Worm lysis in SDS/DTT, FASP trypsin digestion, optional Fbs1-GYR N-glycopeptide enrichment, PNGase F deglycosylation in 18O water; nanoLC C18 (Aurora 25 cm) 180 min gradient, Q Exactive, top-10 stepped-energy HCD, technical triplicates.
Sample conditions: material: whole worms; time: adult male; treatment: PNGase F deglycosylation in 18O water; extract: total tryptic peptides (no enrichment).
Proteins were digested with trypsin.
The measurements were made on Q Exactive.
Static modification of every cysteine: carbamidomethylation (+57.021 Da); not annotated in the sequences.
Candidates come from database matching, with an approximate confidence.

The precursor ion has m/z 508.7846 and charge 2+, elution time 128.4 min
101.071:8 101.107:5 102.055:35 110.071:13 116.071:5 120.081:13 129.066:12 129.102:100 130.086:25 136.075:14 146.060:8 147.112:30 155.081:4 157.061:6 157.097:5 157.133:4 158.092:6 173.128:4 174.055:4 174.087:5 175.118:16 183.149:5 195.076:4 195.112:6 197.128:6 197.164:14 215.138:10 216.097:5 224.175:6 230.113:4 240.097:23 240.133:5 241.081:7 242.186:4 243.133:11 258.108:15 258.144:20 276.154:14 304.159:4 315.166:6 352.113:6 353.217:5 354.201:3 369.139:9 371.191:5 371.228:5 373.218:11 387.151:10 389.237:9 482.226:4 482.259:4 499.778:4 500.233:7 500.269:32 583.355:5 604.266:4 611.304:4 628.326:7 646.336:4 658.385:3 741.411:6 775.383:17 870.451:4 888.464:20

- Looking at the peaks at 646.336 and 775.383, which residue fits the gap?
  The peaks are 129.047 apart, matching glutamate (E) with residue mass 129.043.

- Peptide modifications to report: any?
  None to report.

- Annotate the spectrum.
  y1 +K at 147.112, y2 +E at 276.154, y3 +I at 389.237, y5 +QE at 646.336, y6 +E at 775.383, y7 +L at 888.464, b2 +KL at 242.186, b3 +E at 371.228, b5 +QE at 628.326, b6 +I at 741.411, b7 +E at 870.451, y1-H2O at 129.102, y1-NH3 at 130.086, y2-H2O at 258.144, b2-H2O at 224.175, b3-H2O at 353.217, b3-NH3 at 354.201, b4-NH3 at 482.259, b5-NH3 at 611.304, a1 at 101.107, precursor-H2O 2+ at 499.778, precursor-NH3 2+ at 500.269, int EQE-H2O at 369.139, int LEQ at 371.191, int EQE at 387.151, int LEQE at 500.233, imm. Q at 101.071, imm. E at 102.055

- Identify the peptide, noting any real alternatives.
  * KLEQEIEK (prob. 0.99)

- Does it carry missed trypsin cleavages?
  Missed cleavage count: 1; located after K1.

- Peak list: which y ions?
  y1, y2, y3, y5, y6 and y7.